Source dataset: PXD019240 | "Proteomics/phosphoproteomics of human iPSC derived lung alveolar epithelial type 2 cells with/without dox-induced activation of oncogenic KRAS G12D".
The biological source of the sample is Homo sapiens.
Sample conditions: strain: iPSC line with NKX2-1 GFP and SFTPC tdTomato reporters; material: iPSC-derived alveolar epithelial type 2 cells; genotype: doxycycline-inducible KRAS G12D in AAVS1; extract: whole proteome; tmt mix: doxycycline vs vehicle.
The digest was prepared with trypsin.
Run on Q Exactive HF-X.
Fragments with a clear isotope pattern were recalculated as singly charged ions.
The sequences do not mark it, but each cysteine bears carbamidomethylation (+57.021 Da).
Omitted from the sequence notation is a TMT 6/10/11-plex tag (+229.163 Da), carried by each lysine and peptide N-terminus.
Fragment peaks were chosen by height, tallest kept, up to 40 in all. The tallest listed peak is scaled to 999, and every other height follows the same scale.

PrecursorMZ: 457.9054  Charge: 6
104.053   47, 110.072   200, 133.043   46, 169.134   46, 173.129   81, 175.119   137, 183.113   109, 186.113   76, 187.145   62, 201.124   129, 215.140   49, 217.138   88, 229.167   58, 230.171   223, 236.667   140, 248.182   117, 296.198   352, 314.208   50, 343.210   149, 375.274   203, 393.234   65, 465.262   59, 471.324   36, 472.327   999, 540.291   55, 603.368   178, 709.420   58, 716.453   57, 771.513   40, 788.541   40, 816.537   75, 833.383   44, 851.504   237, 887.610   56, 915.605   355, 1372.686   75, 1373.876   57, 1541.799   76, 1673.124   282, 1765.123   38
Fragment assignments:
- 175.119: y1 +R
- 343.210: y3 +PA
- 393.234: b1 +Y
- 833.383: b5
- 1541.799: b9
- 104.053: imm M
- 110.072: imm H
- 133.043: imm C(cam)
- 230.171: cleaved tag
Suggested sequence: YMDGHHVKDISCLNRDPAR
Chance of being right: 0.90
Modifications: only the fixed ones
Elemental formula: C111[13C]8H190N34[15N]2O34S2
Precursor mass error: -0.3 ppm
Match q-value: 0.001
Order not fixed by the main ion series: M2-H5, H6-D9, I10-D16, P17-A18